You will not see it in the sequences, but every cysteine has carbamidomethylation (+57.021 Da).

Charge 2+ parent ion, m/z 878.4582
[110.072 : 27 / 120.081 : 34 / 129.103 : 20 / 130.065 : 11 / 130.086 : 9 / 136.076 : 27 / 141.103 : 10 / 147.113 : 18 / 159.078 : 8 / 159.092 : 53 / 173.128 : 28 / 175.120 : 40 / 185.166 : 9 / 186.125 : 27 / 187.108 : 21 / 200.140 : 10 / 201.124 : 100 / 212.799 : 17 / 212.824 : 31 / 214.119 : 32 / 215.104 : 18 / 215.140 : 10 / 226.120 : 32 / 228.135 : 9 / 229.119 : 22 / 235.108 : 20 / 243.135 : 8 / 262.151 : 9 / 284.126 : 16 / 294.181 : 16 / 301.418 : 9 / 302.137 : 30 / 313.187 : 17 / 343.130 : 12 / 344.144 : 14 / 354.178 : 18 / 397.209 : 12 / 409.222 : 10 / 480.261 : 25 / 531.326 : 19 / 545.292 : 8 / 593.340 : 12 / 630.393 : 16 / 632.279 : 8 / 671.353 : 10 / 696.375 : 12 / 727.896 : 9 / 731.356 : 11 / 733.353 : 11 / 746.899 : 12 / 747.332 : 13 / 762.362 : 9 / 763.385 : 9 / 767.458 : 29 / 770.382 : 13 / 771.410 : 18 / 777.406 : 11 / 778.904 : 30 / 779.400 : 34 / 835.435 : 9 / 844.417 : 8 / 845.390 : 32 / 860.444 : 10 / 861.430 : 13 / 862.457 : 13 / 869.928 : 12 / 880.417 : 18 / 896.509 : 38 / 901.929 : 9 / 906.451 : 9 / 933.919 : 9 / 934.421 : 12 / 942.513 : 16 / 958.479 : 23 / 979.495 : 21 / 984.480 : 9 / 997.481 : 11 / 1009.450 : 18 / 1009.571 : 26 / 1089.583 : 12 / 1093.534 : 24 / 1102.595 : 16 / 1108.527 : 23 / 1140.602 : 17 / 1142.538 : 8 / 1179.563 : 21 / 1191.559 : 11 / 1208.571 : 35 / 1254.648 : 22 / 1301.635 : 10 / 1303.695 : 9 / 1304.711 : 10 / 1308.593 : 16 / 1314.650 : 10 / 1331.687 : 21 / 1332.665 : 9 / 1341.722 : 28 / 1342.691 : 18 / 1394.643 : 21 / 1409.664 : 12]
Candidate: DVSLSNMLEHVSLGVR 0.99
Error: +1.9 ppm
Matched intensity: 26%
Protein match: Non-lysosomal glucosylceramidase (gba2, E7F5W0)
Observed mass: 1754.902 Da
Fragment annotation: {"immonium H": 110.072, "y1": 175.120, "a2": 187.108, "b2": 215.104, "b3-18": 284.126, "b3": 302.137, "b4-18": 397.209, "y5": 531.326, "y6": 630.393, "y12^2": 671.353, "y13^2": 727.896, "b14-17^2": 733.353, "b7": 747.332, "y7": 767.458, "y14^2": 771.410, "p-17^2": 869.928, "y8": 896.509, "y9": 1009.571, "b10-18": 1108.527, "y10": 1140.602, "b11-17": 1208.571, "y11": 1254.648}

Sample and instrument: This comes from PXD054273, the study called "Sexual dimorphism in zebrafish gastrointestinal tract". Species sampled: Danio rerio. Recorded for this sample: material: gastrointestinal tract. Proteolysis was carried out with trypsin. Run on Q Exactive HF, fragmented with HCD.